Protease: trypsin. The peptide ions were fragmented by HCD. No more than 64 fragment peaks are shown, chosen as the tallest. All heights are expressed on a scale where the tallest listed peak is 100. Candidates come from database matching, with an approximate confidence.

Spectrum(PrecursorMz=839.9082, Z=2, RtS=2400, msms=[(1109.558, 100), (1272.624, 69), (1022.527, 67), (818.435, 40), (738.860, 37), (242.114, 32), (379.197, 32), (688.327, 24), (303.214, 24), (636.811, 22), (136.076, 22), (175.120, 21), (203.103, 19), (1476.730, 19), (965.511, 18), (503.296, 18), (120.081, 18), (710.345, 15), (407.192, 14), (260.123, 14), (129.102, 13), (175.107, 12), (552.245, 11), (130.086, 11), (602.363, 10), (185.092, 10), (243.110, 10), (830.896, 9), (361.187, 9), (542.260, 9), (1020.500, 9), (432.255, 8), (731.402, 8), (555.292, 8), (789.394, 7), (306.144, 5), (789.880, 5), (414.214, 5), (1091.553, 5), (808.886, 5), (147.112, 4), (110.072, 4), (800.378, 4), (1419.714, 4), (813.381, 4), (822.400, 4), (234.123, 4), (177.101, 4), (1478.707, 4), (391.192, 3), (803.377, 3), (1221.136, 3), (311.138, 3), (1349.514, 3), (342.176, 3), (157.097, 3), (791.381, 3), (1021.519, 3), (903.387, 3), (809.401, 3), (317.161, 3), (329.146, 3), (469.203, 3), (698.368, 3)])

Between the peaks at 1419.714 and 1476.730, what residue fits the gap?
The difference is 57.016, which corresponds to glycine (G), residue mass 57.021.

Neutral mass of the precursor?
1677.802 Da, from (m/z − 1.00728) × 2.

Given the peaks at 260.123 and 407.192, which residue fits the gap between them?
For a gap of 147.069, the match is phenylalanine (F), with residue mass 147.068.

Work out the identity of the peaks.
175.120 -> y1 +R | 303.214 -> y2 +K | 432.255 -> y3 +E | 503.296 -> y4 +A | 602.363 -> y5 +V | 731.402 -> y6 +E | 818.435 -> y7 +S | 965.511 -> y8 +F | 1022.527 -> y9 +G | 1109.558 -> y10 +S | 555.292 -> y10(2+) | 1272.624 -> y11 +Y | 636.811 -> y11(2+) | 1419.714 -> y12 +F | 710.345 -> y12(2+) | 1476.730 -> y13 +G | 738.860 -> y13(2+) | 789.394 -> y14(2+) +T | 203.103 -> b2 +TT | 260.123 -> b3 +G | 407.192 -> b4 +F | 1091.553 -> y10-18 | 185.092 -> b2-18 | 242.114 -> b3-18 | 552.245 -> b5-18 | 175.107 -> a2 | 379.197 -> a4 | 830.896 -> prec-18(2+) | 306.144 -> internal TGF | 311.138 -> internal FY | 120.081 -> imm(F) | 136.076 -> imm(Y)

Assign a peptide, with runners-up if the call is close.
TTGFYSGFSEVAEKR [0.99]

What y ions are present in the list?
y1, y2, y3, y4, y5, y6, y7, y8, y9, y10, y11, y12, y13 and y14.

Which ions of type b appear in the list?
b2, b3 and b4.

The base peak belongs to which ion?
m/z 1109.558 is labelled y10, which refers to the last 10 residues (SGFSEVAEKR), charge 1+.